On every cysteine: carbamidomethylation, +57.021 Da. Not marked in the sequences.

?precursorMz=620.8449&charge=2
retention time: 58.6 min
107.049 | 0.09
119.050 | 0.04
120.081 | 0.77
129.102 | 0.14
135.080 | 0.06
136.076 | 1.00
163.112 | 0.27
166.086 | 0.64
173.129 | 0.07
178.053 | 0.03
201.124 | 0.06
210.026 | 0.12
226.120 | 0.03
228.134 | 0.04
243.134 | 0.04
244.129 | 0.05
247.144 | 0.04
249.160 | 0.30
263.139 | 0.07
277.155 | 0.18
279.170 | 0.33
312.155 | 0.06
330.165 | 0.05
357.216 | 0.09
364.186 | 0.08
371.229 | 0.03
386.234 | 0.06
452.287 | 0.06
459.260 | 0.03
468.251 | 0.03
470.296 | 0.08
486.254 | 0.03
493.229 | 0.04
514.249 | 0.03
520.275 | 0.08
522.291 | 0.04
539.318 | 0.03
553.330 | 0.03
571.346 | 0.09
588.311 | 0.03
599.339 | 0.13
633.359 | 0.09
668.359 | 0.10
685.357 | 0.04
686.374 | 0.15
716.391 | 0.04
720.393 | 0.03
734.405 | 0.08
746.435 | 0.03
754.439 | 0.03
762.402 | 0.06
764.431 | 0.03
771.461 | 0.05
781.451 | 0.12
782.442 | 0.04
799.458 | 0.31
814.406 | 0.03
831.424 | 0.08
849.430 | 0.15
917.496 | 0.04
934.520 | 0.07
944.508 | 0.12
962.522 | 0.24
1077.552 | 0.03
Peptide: IDKLESIYLF (0.99)
Modified residues: none
Calculated mass: 1239.6751 Da
Error: +0.1 ppm
Matched intensity: 71%
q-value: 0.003
Neutral mass: 1239.675 Da
Cleavage: one end was not made by the enzyme
Labelled peaks: 120.081 = imm F, 136.076 = imm Y, 166.086 = y1+, 201.124 = a2+, 243.134 = internal LE, 244.129 = internal DK, 249.160 = internal IY-CO, 277.155 = internal IY, 279.170 = y2+, 312.155 = internal LES-H2O, 330.165 = internal LES, 357.216 = b3+, 364.186 = internal SIY, 371.229 = internal KLE, 452.287 = b4-H2O+, 470.296 = b4+, 486.254 = internal DKLE, 493.229 = internal ESIY, 571.346 = a5+, 599.339 = b5+, 668.359 = b6-H2O+, 686.374 = b6+, 771.461 = a7+, 781.451 = b7-H2O+, 782.442 = b7-NH3+, 799.458 = b7+, 934.520 = a8+, 944.508 = b8-H2O+, 962.522 = b8+

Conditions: Enzymatic digestion was performed using trypsin. Fragmentation by HCD; spectra measured on Q Exactive.